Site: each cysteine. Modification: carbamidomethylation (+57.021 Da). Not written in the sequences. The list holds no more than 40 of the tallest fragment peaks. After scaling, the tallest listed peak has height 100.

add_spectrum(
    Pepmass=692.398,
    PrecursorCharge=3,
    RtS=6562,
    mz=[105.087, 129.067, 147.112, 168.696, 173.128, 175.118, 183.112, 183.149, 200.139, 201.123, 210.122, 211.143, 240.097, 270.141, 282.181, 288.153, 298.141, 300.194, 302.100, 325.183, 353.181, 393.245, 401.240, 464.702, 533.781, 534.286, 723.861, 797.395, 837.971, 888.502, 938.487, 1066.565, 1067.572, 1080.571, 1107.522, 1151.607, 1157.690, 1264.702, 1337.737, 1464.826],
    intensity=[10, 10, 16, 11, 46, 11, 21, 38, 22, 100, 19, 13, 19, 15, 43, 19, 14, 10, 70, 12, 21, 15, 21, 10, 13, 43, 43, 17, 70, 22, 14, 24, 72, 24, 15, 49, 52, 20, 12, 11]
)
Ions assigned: 147.112 = y1; 938.487 = y8; 1080.571 = y10; 1151.607 = y11; 1264.702 = y12; 1464.826 = y14; 837.971 = y16²⁺; 888.502 = y17²⁺; 201.123 = b2; 300.194 = b3; 401.240 = b4; 183.112 = b2-H2O; 282.181 = b3-H2O; 173.128 = a2; 183.149 = internal PI-CO; 211.143 = internal PI; 288.153 = internal SVT
Putative IDs:
- ISVTPISIIAAASADKNYLK - 90%
Modified residues: none | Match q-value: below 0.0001 | Protein: UPF0210 protein BSQ49_00315 (BSQ49_00315, A0A3Q8CKZ9) | Species: Liquorilactobacillus hordei | Residues whose order the peaks leave open: I1-S2, P5-I6, S7-I8, S13-L19

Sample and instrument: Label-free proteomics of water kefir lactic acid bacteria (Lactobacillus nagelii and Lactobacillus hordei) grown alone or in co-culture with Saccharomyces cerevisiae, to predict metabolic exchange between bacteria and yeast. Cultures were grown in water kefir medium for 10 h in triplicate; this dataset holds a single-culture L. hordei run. Conditions of this sample: organism: Liquorilactobacillus hordei; strain: TMW 1.1822; material: whole culture cells; treatment: none (single culture); time: 10 hour; medium: water kefir medium. enzyme=trypsin. The measurements used Q Exactive HF as the mass spectrometer and HCD for fragmentation.